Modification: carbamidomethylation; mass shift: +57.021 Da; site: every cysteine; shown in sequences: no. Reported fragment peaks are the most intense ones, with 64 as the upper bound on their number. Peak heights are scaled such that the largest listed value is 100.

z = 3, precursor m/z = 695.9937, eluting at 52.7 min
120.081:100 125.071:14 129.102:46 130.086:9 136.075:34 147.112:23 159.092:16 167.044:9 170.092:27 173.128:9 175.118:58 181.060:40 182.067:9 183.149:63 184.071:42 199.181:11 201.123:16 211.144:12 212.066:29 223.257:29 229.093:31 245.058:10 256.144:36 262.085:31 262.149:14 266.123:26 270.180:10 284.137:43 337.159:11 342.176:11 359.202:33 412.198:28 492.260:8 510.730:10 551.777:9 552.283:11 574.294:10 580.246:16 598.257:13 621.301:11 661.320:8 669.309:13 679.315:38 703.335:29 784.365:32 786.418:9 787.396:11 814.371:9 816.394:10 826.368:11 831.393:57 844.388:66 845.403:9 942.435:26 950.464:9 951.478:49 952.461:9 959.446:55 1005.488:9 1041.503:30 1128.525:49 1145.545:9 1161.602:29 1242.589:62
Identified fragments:
m/z 175.118: y1
m/z 262.149: y2
m/z 359.202: y3
m/z 574.294: y5
m/z 703.335: y6
m/z 831.393: y7
m/z 959.446: y8
m/z 1242.589: y10
m/z 266.123: b2
m/z 337.159: b3
m/z 598.257: b6
m/z 844.388: b8
m/z 342.176: y3-NH3
m/z 814.371: y7-NH3
m/z 942.435: y8-NH3
m/z 580.246: b6-H2O
m/z 679.315: b7-H2O
m/z 816.394: a8
m/z 256.144: internal PW-CO
m/z 284.137: internal PW
m/z 412.198: internal PWQ
m/z 120.081: F immonium
m/z 159.092: W immonium
Best hit: HQASSSVFPWQQENTPSR (near certain)
Calculated mass: 2084.9664 Da
Share of listed intensity explained: 48%
Backbone bonds with an ion: 11 of 17
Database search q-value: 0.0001
Organism: Mus musculus
Observed mass: 2084.959 Da
Residues the ladder does not order: H1-Q2, V7-F8, P9-W10, N14-T15

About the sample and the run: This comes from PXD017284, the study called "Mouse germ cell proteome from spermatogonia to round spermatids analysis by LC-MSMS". Sample origin: Mus musculus. Recorded for this sample: material: male germ cells; fraction: fraction 3. The sample was digested using trypsin. Recorded with HCD fragmentation (instrument: Q Exactive HF).